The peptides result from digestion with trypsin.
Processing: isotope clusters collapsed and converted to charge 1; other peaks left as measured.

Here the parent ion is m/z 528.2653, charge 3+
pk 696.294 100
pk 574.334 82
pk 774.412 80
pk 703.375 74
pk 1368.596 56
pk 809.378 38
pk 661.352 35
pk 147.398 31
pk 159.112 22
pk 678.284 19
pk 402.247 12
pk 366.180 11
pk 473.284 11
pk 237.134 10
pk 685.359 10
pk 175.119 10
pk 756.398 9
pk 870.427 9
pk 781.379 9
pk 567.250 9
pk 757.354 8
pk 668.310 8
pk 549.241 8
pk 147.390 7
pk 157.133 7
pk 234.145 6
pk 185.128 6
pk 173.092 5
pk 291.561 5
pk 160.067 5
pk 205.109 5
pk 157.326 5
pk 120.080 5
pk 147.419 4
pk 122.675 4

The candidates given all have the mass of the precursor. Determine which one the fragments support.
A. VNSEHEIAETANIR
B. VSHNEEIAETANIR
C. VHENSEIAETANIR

Choose C, VHENSEIAETANIR. The matched b and y ions number 9 for A, 9 for B and 11 for C.

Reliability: 0.99
Annotated peaks: 157.133 is int IA-CO | 173.092 is int TA | 175.119 is y1 | 185.128 is int IA | 237.134 is b2 | 366.180 is b3 | 402.247 is y3 | 473.284 is y4 | 549.241 is b5-H2O | 567.250 is b5 | 574.334 is y5 | 678.284 is b6-H2O | 685.359 is y6-H2O | 696.294 is b6 | 703.375 is y6 | 756.398 is y7-H2O | 774.412 is y7 | 809.378 is b7